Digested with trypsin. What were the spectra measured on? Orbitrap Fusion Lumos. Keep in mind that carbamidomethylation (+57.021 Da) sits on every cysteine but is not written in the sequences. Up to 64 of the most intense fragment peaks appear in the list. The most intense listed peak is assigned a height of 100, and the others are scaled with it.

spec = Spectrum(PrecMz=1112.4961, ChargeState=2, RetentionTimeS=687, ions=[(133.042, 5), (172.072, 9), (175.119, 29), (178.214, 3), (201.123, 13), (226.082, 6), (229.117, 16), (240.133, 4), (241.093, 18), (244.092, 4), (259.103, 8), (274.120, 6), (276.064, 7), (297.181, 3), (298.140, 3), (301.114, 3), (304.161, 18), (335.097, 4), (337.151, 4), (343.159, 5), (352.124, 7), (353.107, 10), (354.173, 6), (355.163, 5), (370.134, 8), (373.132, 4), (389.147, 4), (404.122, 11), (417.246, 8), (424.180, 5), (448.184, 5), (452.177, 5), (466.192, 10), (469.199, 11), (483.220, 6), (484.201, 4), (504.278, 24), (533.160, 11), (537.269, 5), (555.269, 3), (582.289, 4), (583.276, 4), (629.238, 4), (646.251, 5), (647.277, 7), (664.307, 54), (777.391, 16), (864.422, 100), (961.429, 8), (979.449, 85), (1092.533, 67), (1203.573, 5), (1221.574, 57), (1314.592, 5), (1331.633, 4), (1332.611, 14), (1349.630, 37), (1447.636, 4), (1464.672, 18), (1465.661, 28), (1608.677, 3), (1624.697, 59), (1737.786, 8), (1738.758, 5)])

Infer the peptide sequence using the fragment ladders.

Precursor m/z 1112.4961, charge 2+, neutral mass 2222.978 Da.

Reading from the C-terminal end, the y series starts at water plus a proton (19.018):
y1 175.119: +156.101 = R
y2 304.161: +129.042 = E
y3 417.246: +113.085 = L/I
y4 504.278: +87.032 = S
y5 664.307: +160.029 = C(+57.02)
y6 777.391: +113.084 = L/I
y7 864.422: +87.031 = S
y8 979.449: +115.027 = D
y9 1092.533: +113.084 = L/I
y10 1221.574: +129.041 = E
y11 1349.630: +128.056 = Q
y12 1464.672: +115.042 = D
y13 1624.697: +160.025 = C(+57.02)
y14 1737.786: +113.089 = L/I
How far from the last y ion to MH+? 486.20 = an unassigned stretch

The b ladder begins at 1.007 (a proton) and is read from the N-terminus:
b2 229.117: +228.110 = a gap (could be D + L/I, or E + V, or M + P, in either order)
b3 343.159: +114.042 = N

The complement of y 1737.786 lies 144.05 from b 343.159: a gap (could be G + S, in either order)

Reading, N- to C-terminus: [228.110 Da]N[144.05 Da]LCDQELDSLCSLER (unresolved stretches are given as masses). Each L may be isoleucine.

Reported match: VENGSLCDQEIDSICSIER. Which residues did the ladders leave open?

228.110 Da is VE, whose residues add up to 228.111.
144.05 Da is GS, whose residues add up to 144.053.
The whole peptide comes to 2222.978 Da, against 2222.978 measured.

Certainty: 0.99
Assigned peaks: 133.042 = immonium C(cam) | 172.072 = internal-NG | 175.119 = y_1 | 201.123 = a_2 | 226.082 = internal-EN-H2O | 229.117 = b_2 | 241.093 = internal-NGS-H2O | 244.092 = internal-EN | 259.103 = internal-NGS | 274.120 = internal-LC | 276.064 = internal-CD | 301.114 = internal-ENG | 304.161 = y_2 | 343.159 = b_3 | 373.132 = internal-DQE | 389.147 = internal-LCD | 404.122 = internal-CDQ | 417.246 = y_3 | 448.184 = internal-SICS | 469.199 = b_5-H2O | 504.278 = y_4 | 582.289 = b_6-H2O | 583.276 = b_6-NH3 | 647.277 = y_5-NH3 | 664.307 = y_5 | 777.391 = y_6 | 864.422 = y_7 | 961.429 = y_8-H2O | 979.449 = y_8 | 1092.533 = y_9 | 1203.573 = y_10-H2O | 1221.574 = y_10 | 1331.633 = y_11-H2O | 1332.611 = y_11-NH3 | 1349.630 = y_11 | 1447.636 = y_12-NH3 | 1464.672 = y_12 | 1624.697 = y_13 | 1737.786 = y_14